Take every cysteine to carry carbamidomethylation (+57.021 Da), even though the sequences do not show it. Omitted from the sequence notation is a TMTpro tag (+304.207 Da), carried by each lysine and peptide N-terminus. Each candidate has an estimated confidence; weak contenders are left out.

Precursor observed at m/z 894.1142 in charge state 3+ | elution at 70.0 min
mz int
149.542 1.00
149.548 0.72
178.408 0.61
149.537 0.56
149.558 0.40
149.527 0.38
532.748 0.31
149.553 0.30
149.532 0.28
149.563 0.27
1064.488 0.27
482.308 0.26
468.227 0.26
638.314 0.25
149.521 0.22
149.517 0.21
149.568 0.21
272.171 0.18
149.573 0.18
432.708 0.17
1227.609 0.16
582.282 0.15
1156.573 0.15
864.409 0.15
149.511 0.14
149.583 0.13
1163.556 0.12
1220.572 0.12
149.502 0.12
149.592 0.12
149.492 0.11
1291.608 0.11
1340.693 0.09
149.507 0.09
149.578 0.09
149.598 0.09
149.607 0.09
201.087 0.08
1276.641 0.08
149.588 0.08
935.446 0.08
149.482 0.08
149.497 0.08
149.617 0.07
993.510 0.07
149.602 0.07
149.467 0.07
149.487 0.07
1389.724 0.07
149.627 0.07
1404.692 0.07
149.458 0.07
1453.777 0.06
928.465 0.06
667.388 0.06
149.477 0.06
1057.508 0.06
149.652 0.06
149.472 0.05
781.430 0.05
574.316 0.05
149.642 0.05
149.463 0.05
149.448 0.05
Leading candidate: AM[Oxidation]DPEAEVLLAYEM[Oxidation]NGQPLPR [0.99]
PTMs: oxidation on M2 and oxidation on M14; Calculated mass: 2679.3209 Da; Precursor mass error: -0.0 ppm; Explained intensity: 24%; Bonds covered: 14 of 20; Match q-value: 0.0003; Source protein: Sulfite oxidase, mitochondrial (SUOX, P51687); Stretches of unproven order: A1-D3, P4-E5, G16-Q17, P18-L19, P20-R21
Marked peaks: 1064.488 [b7] | 482.308 [y4] | 638.314 [b3] | 272.171 [y2] | 1227.609 [y11-64] | 1156.573 [y10-64] | 864.409 [b5] | 1163.556 [b8] | 1220.572 [y10] | 1291.608 [y11] | 1340.693 [y12-64] | 1276.641 [b9] | 935.446 [b6] | 993.510 [y9-64] | 1389.724 [b10] | 1404.692 [y12] | 1453.777 [y13-64] | 928.465 [y8] | 667.388 [y6] | 1057.508 [y9] | 781.430 [y7] | 574.316 [b3-64]

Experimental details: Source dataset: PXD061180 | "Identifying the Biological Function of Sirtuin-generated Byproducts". The sample was prepared from Homo sapiens. Recorded for this sample: strain: HCT116; material: cell lysate; extract: soluble fraction after 48-58 °C heat gradient; multiplexed treatments: water control, O-acetyl-ADP-ribose, ADP-ribose, nicotinamide, NAD, AMP (1 mM each). Enzyme: trypsin. The mass spectrometer used was Orbitrap Fusion Lumos, with HCD as the fragmentation method.